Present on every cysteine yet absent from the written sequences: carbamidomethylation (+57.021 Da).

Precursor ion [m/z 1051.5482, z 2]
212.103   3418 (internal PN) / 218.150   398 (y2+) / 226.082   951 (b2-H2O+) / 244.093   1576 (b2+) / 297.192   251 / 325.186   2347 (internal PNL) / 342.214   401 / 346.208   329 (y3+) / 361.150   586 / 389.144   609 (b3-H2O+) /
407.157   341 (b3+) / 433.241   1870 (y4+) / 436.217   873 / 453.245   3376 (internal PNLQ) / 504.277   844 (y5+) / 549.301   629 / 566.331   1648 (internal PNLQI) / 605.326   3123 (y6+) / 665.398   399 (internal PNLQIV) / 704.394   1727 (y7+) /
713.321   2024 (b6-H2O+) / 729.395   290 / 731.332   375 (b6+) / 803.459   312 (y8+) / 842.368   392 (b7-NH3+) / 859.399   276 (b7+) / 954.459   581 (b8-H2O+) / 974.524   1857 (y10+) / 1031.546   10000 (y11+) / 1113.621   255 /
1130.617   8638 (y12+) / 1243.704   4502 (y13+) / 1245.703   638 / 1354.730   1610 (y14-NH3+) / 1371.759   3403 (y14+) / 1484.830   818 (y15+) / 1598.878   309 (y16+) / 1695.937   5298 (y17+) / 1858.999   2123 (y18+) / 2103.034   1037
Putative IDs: {"ENYPNLQIVGGNVVTASQAK": "99%"}
Formula: C91H148N26O31; Calculated monoisotopic mass: 2101.0804 Da; Intensity explained: 93%; Order not shown by the fragments: E1-N2, G11-N12, A19-K20

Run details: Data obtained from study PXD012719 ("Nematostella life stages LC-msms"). Source species: Nematostella vectensis. Protease for the digest: trypsin. Measurements were performed with Q Exactive as the instrument. Charge deconvolution was applied to those fragments whose charge was readable.